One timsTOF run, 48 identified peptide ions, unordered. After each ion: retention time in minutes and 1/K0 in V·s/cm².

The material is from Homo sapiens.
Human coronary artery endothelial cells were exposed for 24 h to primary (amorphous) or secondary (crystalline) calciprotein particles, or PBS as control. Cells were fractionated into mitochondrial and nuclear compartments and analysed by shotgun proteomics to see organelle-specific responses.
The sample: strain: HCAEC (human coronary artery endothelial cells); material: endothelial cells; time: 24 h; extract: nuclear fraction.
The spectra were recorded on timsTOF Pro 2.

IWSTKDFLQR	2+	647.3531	26.8	0.978
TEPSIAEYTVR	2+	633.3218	22.2	0.929
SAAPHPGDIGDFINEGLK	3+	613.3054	34.8	0.832
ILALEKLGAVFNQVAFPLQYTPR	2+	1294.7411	52.1	1.376
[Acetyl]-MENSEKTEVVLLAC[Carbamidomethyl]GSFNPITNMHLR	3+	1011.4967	48.6	1.186
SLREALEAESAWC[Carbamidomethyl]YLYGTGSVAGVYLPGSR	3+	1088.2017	50.0	1.062
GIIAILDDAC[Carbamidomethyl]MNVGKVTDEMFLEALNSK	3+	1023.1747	53.7	1.066
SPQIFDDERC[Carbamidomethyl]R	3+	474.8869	13.1	0.778
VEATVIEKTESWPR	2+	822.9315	23.3	1.151
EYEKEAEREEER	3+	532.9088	7.3	0.835
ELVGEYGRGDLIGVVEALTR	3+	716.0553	49.4	0.992
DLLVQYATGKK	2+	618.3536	20.7	0.951
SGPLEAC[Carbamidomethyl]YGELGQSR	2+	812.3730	24.4	1.035
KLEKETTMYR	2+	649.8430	7.7	0.940
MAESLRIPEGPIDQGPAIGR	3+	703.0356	34.1	0.869
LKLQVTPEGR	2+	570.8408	14.8	0.912
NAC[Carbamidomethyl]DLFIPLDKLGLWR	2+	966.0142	50.9	1.176
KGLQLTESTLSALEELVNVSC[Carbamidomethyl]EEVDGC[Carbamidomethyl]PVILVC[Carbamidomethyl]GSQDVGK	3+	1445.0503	53.0	1.267
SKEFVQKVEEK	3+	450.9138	8.0	0.780
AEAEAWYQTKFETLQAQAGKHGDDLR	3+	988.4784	29.4	1.199
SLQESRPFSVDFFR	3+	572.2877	37.0	0.834
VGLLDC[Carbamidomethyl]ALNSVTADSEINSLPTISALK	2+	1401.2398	51.8	1.386
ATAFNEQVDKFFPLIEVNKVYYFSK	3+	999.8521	49.3	1.184
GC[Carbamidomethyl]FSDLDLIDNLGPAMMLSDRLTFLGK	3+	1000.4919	53.2	1.050
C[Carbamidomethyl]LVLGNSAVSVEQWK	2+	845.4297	36.3	1.069
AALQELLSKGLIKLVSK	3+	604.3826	45.3	0.876
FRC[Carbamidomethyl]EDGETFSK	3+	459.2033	9.9	0.776
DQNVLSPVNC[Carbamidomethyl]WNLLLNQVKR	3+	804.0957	49.0	1.010
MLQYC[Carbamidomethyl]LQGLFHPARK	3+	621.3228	32.2	0.880
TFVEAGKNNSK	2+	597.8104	7.3	0.942
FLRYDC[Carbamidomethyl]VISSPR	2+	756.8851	24.5	1.063
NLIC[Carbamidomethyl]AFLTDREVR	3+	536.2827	37.0	0.821
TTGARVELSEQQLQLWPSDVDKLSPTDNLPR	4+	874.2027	43.1	1.054
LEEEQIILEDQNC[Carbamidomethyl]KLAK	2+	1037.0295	25.8	1.217
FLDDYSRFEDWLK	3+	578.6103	45.2	0.827
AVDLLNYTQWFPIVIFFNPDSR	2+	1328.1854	54.5	1.331
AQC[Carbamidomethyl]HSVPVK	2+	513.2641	7.0	0.868
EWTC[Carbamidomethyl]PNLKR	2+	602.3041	13.4	0.913
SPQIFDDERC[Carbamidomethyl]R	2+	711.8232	13.1	0.990
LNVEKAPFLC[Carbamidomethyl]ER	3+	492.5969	24.6	0.749
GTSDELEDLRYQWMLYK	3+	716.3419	42.7	0.893
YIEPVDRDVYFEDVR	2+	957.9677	30.9	1.149
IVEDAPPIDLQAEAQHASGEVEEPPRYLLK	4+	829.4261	40.1	1.078
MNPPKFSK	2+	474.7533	9.9	0.824
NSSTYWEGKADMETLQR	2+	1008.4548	22.6	1.236
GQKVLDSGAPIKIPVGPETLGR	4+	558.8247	33.4	0.903
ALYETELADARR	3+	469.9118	17.5	0.775
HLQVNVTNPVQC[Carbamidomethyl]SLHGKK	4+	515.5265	16.2	0.778